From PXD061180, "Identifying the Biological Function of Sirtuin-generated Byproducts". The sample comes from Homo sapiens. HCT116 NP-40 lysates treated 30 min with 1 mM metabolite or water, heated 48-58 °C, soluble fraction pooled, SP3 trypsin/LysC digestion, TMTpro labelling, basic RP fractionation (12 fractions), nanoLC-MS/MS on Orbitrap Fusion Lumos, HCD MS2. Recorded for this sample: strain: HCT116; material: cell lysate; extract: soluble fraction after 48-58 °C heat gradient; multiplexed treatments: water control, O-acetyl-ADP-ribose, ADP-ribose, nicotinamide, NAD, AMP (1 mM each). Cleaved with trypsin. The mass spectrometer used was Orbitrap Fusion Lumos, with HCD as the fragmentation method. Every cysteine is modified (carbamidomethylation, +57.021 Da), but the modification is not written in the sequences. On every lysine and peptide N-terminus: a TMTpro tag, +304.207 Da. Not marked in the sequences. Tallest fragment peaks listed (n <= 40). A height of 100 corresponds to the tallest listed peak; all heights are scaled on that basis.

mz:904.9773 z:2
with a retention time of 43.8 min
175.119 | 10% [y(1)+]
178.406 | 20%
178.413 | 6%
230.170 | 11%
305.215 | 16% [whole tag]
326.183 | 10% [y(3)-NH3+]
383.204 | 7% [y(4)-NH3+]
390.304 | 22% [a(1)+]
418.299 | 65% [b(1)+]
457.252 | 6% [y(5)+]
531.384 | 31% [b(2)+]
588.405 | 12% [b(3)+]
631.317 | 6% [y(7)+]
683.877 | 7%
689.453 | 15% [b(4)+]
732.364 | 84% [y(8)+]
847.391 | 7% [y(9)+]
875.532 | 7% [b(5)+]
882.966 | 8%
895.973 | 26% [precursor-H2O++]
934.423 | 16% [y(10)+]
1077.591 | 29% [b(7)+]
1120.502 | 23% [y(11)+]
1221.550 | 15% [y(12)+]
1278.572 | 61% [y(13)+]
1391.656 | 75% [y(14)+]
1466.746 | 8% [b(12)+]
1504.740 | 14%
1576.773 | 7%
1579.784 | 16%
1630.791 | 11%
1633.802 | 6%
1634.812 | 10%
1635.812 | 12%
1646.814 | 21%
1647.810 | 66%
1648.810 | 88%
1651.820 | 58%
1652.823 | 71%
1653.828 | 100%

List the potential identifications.
LLGTWSDTSSGGPAR
Conf.: very strong, 99%
Other candidates: none close

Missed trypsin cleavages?
None were missed.

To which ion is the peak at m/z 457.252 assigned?
m/z 457.252 = y(5)+; the last 5 residues (GGPAR), charge 1+.

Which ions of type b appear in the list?
b1, b2, b3, b4, b5, b7 and b12.

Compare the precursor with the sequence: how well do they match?
Computed m/z 904.9767, giving +0.6 ppm error.